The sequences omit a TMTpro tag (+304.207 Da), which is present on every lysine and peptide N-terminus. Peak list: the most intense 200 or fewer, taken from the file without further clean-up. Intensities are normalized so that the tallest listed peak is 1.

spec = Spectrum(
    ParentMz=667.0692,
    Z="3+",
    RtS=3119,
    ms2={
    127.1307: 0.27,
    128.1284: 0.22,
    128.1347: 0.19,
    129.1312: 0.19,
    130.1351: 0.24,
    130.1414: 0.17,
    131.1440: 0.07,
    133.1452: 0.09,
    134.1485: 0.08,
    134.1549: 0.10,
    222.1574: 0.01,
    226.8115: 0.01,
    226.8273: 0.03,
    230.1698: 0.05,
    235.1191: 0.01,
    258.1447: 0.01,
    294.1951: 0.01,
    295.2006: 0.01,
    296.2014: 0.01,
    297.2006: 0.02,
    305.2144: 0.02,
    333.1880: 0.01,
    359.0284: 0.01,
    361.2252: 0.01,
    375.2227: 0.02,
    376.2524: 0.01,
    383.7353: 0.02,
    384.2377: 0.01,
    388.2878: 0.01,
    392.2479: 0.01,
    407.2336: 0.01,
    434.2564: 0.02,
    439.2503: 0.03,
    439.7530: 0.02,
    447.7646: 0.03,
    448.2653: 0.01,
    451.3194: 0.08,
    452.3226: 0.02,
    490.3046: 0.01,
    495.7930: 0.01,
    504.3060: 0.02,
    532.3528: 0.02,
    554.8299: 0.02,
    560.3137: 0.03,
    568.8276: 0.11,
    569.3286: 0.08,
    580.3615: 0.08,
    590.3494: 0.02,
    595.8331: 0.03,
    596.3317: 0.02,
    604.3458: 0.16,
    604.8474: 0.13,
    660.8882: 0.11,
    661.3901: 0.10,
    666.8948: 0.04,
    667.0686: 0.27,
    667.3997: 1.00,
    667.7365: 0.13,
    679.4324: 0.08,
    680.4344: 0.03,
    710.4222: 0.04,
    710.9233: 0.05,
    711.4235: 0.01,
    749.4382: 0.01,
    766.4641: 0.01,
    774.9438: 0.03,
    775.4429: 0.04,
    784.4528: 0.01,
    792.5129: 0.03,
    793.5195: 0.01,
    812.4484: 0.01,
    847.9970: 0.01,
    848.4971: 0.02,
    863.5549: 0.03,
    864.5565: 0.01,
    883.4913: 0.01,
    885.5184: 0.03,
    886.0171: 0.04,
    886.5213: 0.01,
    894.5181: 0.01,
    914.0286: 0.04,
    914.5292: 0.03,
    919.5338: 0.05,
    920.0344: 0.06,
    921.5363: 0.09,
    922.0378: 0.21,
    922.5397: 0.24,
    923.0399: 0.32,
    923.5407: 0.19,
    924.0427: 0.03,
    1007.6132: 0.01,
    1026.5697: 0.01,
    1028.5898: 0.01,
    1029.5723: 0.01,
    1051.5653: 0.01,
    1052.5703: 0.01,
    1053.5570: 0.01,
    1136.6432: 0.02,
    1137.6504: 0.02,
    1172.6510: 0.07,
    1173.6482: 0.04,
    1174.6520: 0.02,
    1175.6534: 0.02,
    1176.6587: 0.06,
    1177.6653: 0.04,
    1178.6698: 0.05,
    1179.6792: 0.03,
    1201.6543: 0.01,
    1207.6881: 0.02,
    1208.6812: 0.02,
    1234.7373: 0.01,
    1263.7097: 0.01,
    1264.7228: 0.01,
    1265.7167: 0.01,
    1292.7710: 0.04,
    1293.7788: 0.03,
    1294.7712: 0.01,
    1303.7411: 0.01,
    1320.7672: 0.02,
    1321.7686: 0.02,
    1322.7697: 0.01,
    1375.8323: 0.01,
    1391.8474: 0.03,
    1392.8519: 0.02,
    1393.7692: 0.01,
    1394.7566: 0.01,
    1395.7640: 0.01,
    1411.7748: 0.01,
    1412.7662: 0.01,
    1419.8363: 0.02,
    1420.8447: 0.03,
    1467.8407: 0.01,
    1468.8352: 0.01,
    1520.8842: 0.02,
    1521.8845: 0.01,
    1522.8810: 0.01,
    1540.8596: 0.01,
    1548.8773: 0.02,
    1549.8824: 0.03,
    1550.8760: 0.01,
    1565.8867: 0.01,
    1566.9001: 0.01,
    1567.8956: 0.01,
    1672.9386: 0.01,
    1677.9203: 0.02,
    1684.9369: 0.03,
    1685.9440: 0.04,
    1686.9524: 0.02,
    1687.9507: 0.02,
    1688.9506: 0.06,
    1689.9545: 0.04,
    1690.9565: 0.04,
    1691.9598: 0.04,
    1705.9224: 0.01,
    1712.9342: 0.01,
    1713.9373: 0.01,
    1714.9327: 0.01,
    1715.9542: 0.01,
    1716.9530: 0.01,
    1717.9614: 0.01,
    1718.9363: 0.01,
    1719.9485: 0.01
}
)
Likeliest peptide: ARPHQLEAIVEK (almost certain, 99%)
Theoretical neutral mass: 1998.1871 Da; Share of listed intensity explained: 51%
What each peak is: 451.3194 [y1], 580.3615 [y2], 679.4324 [y3], 792.5129 [y4], 863.5549 [y5], 1467.8407 [y10], 376.2524 [b1], 532.3528 [b2], 766.4641 [b4], 383.7353 [b4++], 894.5181 [b5], 447.7646 [b5++], 1007.6132 [b6], 504.3060 [b6++], 1136.6432 [b7], 568.8276 [b7++], 1207.6881 [b8], 604.3458 [b8++], 1320.7672 [b9], 660.8882 [b9++], 1419.8363 [b10], 710.4222 [b10++], 1548.8773 [b11], 774.9438 [b11++], 749.4382 [b4-NH3], 375.2227 [b4-NH3++], 439.2503 [b5-NH3++], 495.7930 [b6-NH3++], 560.3137 [b7-NH3++], 595.8331 [b8-NH3++], 1303.7411 [b9-NH3], 1292.7710 [a9], 1391.8474 [a10], 1520.8842 [a11], 667.0686 [p+++], 305.2144 [whole tag], 127.1307 [reporter], 128.1284 [reporter], 128.1347 [reporter], 129.1312 [reporter], 130.1351 [reporter], 130.1414 [reporter], 131.1440 [reporter], 133.1452 [reporter], 134.1485 [reporter], 134.1549 [reporter], 384.2377 [b4++ iso1], 439.7530 [b5-NH3++ iso1], 448.2653 [b5++ iso1], 452.3226 [y1 iso1], 569.3286 [b7++ iso1], 596.3317 [b8-NH3++ iso1], 604.8474 [b8++ iso1], 661.3901 [b9++ iso1], 680.4344 [y3 iso1], 710.9233 [b10++ iso1], 711.4235 [b10++ iso2], 775.4429 [b11++ iso1], 793.5195 [y4 iso1], 864.5565 [y5 iso1], 1137.6504 [b7 iso1], 1208.6812 [b8 iso1], 1293.7788 [a9 iso1], 1294.7712 [a9 iso2], 1321.7686 [b9 iso1], 1322.7697 [b9 iso2], 1392.8519 [a10 iso1], 1420.8447 [b10 iso1], 1468.8352 [y10 iso1], 1521.8845 [a11 iso1], 1522.8810 [a11 iso2], 1549.8824 [b11 iso1], 1550.8760 [b11 iso2]

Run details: Protein cleavage by trypsin. Data acquired on Orbitrap Fusion Lumos.